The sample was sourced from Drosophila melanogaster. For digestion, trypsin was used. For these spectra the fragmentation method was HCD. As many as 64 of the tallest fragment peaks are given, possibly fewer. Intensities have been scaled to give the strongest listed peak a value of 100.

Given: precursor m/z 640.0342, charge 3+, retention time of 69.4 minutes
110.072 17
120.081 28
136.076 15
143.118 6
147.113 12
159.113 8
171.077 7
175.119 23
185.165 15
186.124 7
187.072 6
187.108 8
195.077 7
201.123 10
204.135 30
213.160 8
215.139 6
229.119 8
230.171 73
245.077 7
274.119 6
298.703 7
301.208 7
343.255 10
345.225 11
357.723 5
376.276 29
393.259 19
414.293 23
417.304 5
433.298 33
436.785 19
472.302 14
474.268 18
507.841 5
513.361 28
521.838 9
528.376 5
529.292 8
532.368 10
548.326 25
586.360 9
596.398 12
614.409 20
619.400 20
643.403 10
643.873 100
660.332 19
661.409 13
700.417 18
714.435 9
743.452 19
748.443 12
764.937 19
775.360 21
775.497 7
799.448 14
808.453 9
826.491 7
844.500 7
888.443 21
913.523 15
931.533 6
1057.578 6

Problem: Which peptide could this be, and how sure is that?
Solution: LGK(tmt)DAVEDLESVGK(tmt)
Assignment confidence: 0.99

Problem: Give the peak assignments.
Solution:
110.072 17 ?
120.081 28 ?
136.076 15 ?
143.118 6 a2
147.113 12 ?
159.113 8 ?
171.077 7 ?
175.119 23 ?
185.165 15 ?
186.124 7 ?
187.072 6 ?
187.108 8 ?
195.077 7 ?
201.123 10 ?
204.135 30 ?
213.160 8 ?
215.139 6 ?
229.119 8 ?
230.171 73 intact tag
245.077 7 ?
274.119 6 ?
298.703 7 ?
301.208 7 ?
343.255 10 ?
345.225 11 ?
357.723 5 b5++
376.276 29 y1
393.259 19 ?
414.293 23 ?
417.304 5 ?
433.298 33 y2
436.785 19 ?
472.302 14 ?
474.268 18 ?
507.841 5 ?
513.361 28 ?
521.838 9 ?
528.376 5 b3
529.292 8 b8++
532.368 10 y3
548.326 25 ?
586.360 9 ?
596.398 12 ?
614.409 20 ?
619.400 20 y4
643.403 10 b4
643.873 100 ?
660.332 19 ?
661.409 13 ?
700.417 18 ?
714.435 9 b5
743.452 19 ?
748.443 12 y5
764.937 19 ?
775.360 21 ?
775.497 7 ?
799.448 14 ?
808.453 9 ?
826.491 7 ?
844.500 7 y6-NH3
888.443 21 ?
913.523 15 ?
931.533 6 ?
1057.578 6 b8

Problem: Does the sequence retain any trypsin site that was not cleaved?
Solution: The enzyme failed to cut after K3, giving a count of 1.

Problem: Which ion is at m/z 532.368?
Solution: m/z 532.368 is identified as y3, representing the last 3 residues (VGK), charge 1+.

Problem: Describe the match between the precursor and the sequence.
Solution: Referenced to the computed m/z of 640.0348, the error is -0.9 ppm.

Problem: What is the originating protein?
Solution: Dermcidin (DCD, P81605, Homo sapiens), residues 83 to 96.